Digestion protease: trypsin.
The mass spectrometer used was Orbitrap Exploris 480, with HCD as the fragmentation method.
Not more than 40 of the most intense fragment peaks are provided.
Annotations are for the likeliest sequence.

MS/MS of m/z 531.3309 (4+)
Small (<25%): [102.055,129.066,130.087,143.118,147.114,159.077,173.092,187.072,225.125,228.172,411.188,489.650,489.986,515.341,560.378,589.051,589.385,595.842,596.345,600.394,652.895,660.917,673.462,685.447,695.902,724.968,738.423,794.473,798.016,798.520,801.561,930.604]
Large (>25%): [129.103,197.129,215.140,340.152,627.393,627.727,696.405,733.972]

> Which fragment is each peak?
a1 at 102.055, y1-H2O at 129.103, y1-NH3 at 130.087, y1 at 147.114, int(DA-CO) at 159.077, int(DA) at 187.072, a2 at 215.140, b2-H2O at 225.125, int(VK) at 228.172, b3-H2O at 340.152, b4-H2O at 411.188, y14^3+ at 489.650, y14^3+ M+1 at 489.986, y9^2+ at 515.341, y5 at 560.378, y17^3+ at 589.051, y17^3+ M+1 at 589.385, y11^2+ at 600.394, y18^3+ at 627.393, y18^3+ M+1 at 627.727, y6 at 673.462, y13^2+ at 685.447, y14-H2O^2+ at 724.968, y14^2+ at 733.972, y15^2+ at 798.016, y15^2+ M+1 at 798.520, y7 at 801.561, y8 at 930.604

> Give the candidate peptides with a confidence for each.
* EIDAVKPGLGLVEKLALTKK (prob. 0.99)